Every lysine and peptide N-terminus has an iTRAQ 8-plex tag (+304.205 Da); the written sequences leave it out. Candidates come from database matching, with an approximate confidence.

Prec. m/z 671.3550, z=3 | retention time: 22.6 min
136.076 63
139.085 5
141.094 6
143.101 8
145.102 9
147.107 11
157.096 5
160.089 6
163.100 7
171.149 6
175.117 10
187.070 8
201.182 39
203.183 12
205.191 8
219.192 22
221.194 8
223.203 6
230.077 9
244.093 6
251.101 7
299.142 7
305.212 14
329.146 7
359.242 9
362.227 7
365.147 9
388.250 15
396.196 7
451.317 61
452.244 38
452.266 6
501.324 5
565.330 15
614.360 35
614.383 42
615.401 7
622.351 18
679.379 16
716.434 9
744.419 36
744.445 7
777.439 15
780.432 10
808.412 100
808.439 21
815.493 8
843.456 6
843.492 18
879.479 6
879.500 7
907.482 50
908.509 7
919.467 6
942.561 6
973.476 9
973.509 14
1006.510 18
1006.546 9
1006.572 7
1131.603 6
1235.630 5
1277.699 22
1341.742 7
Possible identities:
#1 M(ox)LGGEVVGGDYYK, probability 0.99
Modifications: oxidation on M1 | Mass error: -5.7 ppm | Matched intensity: 54% | Cleavages seen: 10 of 12 | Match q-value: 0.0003 | Protein's organism: Thermococcus eurythermalis
Marked peaks:
imm(Y): 136.076
internal VG: 157.096
internal GE: 187.070
internal GGD: 230.077
internal GGE: 244.093
cleaved tag: 305.212
internal VGGD: 329.146
y1: 451.317
b1: 452.244
b2: 565.330
y2: 614.383
b3: 622.351
b4: 679.379
b5-CH4SO: 744.419
y3: 777.439
b5: 808.412
b6: 907.482
y6: 1006.510
b7: 1006.546
b10: 1235.630

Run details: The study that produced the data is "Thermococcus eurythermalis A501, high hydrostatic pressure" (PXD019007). Sample species: Thermococcus eurythermalis. The sample: strain: A501; material: cells; medium: Thermococcales rich medium; genome: CP008887-CP008888. The proteins were cleaved with trypsin. These spectra were measured on TripleTOF 5600.